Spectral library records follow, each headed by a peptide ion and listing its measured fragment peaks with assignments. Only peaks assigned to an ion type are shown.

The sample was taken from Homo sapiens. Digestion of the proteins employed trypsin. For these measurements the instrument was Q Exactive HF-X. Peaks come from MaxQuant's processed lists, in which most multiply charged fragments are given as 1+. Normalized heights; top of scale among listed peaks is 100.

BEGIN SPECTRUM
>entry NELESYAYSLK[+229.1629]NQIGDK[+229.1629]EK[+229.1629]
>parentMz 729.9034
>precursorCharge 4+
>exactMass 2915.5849
M/Z & Abundance (%) & annotation \\
101.071 & 5 & imm Q \\
102.055 & 30 & imm E \\
136.076 & 46 & imm Y \\
216.098 & 76 & a2 \\
226.083 & 34 & b2-H2O \\
227.067 & 6 & b2-NH3 \\
230.171 & 100 & intact tag \\
244.094 & 90 & b2 \\
304.131 & 4 & internal SYA-H2O \\
312.157 & 11 & internal LES-H2O \\
322.141 & 18 & internal SYA \\
330.167 & 8 & internal LES \\
339.167 & 7 & b3-H2O \\
340.151 & 11 & b3-NH3 \\
357.178 & 39 & b3 \\
362.136 & 12 & internal ESY-H2O \\
376.277 & 33 & y1 \\
380.146 & 5 & internal ESY \\
451.183 & 6 & internal ESYA \\
505.320 & 7 & y2 \\
862.579 & 63 & y3 \\
1034.629 & 42 & y5 \\
1147.712 & 21 & y6 \\
1258.747 & 4 & y7-NH3 \\
1275.771 & 7 & y7 \\
1389.814 & 18 & y8 \\
1747.073 & 12 & y9 \\
1930.165 & 3 & y11-NH3 \\
1947.191 & 16 & y11 \\
1948.192 & 31 & y11 iso1 \\
2093.233 & 4 & y12-NH3 \\
2164.282 & 4 & y13-NH3 \\
2327.338 & 4 & y14-NH3 \\
2414.368 & 9 & y15-NH3 \\
2543.419 & 17 & y16-NH3 \\
2656.492 & 4 & y17-NH3 \\
END SPECTRUM
Certainty: 99%